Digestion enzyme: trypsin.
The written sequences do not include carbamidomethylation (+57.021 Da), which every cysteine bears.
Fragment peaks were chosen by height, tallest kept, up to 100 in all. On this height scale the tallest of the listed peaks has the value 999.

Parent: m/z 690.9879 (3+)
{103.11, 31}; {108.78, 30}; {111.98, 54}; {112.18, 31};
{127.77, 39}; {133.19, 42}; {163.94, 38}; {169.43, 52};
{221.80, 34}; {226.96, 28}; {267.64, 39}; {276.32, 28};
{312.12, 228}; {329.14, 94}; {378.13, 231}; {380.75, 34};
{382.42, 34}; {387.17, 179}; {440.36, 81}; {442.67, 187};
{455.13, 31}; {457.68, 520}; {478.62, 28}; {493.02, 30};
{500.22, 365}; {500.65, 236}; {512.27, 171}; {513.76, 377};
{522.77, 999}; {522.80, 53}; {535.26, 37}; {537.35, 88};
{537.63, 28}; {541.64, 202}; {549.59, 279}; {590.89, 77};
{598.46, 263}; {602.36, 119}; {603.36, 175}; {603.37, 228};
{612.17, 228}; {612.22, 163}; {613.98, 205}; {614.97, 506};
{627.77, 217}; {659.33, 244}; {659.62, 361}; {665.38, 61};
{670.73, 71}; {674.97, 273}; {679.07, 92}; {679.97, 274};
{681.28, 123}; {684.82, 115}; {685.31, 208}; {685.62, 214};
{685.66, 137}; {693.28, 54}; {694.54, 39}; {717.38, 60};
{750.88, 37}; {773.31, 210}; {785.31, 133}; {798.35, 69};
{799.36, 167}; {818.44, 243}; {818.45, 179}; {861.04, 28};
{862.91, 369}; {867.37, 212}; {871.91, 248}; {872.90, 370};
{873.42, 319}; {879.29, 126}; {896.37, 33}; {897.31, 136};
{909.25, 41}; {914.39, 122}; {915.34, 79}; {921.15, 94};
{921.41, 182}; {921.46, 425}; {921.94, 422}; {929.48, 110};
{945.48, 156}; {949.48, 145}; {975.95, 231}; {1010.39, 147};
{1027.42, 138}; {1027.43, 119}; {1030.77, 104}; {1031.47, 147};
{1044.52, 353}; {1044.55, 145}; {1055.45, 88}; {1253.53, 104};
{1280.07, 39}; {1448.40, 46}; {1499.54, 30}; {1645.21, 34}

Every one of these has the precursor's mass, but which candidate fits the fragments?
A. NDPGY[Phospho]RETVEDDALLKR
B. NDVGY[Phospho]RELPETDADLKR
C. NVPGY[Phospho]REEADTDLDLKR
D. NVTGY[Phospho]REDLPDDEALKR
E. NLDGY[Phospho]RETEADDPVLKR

Option B: NDVGY[Phospho]RELPETDADLKR.

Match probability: 99%
Fragment matches:
y9++: 522.77
b7++: 457.68
y15++: 921.46
y9-H2O++: 513.76
y14-H2O++: 862.91
y9: 1044.52
y14++: 871.91
y7: 818.44
b3-NH3: 312.12
b5-NH3: 612.17
prec-NH3+++: 685.31
b8-NH3: 1010.39
b7-NH3: 897.31
b6: 785.31
y5: 602.36
b8: 1027.43
y8-H2O: 929.48
b10: 1253.53
b3: 329.14
y6: 717.38